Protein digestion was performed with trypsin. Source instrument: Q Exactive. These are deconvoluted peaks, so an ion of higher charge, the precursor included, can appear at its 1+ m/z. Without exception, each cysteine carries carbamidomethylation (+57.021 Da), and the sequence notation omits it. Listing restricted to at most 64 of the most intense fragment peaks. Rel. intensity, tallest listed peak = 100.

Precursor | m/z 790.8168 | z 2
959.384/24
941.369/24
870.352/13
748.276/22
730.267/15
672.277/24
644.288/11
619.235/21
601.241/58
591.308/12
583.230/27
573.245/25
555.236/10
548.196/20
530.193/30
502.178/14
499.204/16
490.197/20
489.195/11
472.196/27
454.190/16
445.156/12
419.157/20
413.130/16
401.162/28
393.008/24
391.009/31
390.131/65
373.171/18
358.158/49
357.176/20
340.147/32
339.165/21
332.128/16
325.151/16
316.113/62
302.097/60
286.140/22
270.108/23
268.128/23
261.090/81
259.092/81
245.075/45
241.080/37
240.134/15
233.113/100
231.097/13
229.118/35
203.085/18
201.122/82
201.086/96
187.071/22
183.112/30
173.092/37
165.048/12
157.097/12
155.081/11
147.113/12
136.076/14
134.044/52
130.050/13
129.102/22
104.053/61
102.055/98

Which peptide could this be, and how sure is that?
AEDEGVAESAMEEVD
Est. probability: 0.99

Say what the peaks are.
233.11: y2 | 102.06: immonium E | 201.09: b2 | 390.13: int. MEE | 316.11: b3 | 104.05: immonium M | 302.10: int. DEG | 601.24: b6 | 134.04: y1 | 358.16: int. EEV | 173.09: a2 | 340.15: int. EEV-H2O | 401.16: int. DEGV | 583.23: b6-H2O | 959.38: b10 | 672.28: b7 | 268.13: int. EGV-H2O | 286.14: int. EGV | 419.16: int. ESAM | 357.18: int. EGVA | 332.13: int. AME | 502.18: b5 | 870.35: b9-H2O | 445.16: b4 | 644.29: a7

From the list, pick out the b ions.
b2, b3, b4, b5, b6, b7 and b10.

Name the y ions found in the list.
y1 and y2.